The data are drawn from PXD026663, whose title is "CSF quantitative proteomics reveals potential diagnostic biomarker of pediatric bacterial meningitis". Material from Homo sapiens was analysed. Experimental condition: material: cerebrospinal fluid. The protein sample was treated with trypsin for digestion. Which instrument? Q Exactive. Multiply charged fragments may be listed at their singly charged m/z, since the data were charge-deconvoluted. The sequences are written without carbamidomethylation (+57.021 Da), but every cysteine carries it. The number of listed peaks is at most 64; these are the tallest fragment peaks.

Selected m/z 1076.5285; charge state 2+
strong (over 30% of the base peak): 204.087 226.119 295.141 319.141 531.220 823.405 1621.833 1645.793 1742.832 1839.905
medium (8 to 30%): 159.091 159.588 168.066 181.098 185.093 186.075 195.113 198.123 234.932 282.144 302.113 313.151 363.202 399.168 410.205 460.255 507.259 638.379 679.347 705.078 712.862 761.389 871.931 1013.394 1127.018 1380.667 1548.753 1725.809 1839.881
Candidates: {"SPQPPPPAPAPARDELPDWN": "strong, 90%"}
Molecular formula: C97H142N26O30 | Precursor error: +1.8 ppm | Bonds covered: 8 of 19 | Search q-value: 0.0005 | Protein's organism: Homo sapiens | Neutral mass: 2151.042 Da | Peptide ends: one end was not made by the enzyme | Order not fixed by the main ion series: S1-P2, P7-A8, P9-L16, P17-D18, W19-N20
Fragment matches: y17 (1839.905), y4 (531.220), b3-18 (295.141), y15 (1645.793), internal PQ (226.119), y15(2+) (823.405), b16 (1621.833), y2 (319.141), b4 (410.205), imm. W (159.091), internal PP (195.113), y2-17 (302.113), internal PPPA (363.202), b2 (185.093), y14 (1548.753), y12 (1380.667), b3 (313.151), y16(2+) (871.931), b5 (507.259), internal PQ-28 (198.123), internal PPPPA (460.255), internal PDW (399.168)